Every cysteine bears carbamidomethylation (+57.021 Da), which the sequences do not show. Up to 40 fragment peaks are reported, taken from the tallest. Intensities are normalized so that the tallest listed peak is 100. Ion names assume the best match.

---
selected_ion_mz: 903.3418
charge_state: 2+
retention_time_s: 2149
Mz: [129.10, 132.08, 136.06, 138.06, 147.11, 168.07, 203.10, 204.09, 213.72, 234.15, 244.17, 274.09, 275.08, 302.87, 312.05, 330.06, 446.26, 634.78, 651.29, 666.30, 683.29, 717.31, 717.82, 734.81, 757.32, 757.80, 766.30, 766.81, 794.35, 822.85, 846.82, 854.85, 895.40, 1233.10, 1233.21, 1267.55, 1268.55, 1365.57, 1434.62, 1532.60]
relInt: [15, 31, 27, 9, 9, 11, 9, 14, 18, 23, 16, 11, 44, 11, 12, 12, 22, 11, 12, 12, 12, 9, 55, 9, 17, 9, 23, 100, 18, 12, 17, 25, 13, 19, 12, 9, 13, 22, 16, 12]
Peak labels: y1 at 147.11; y2 at 234.15; y6 at 666.30; y8 at 794.35; y9 at 895.40; y12 at 1267.55; y14++ at 766.30; b2 at 275.08; y1-H2O at 129.10; y14-H3PO4++ at 717.31; y12 iso1 at 1268.55
Proposed sequence: NCPS(ph)PM(ox)QTGATTDDSK 90%
Formula: C66H109N20O33PS2 | Calculated mass: 1804.6645 Da | Share of listed intensity explained: 25% | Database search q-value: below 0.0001 | Protein match: ELAV-like protein 4 (ELAVL4, P26378) | Residues: 35-50 | Species: Homo sapiens | Residues the ladder does not order: N1-C2, P3-S4, P5-Q7, G9-A10, T11-D14

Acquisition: Sample species: Homo sapiens. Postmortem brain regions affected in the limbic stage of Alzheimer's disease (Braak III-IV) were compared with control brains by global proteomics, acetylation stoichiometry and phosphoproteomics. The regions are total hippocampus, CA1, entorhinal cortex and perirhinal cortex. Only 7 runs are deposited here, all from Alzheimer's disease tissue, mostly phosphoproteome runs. The sample: material: brain tissue, entorhinal cortex; clinical group: Alzheimer's disease (Braak stage III-IV); extract: Fe(III)-IMAC phosphopeptide enrichment. Digestion protease: trypsin. Fragmentation: HCD; instrument: Q Exactive HF.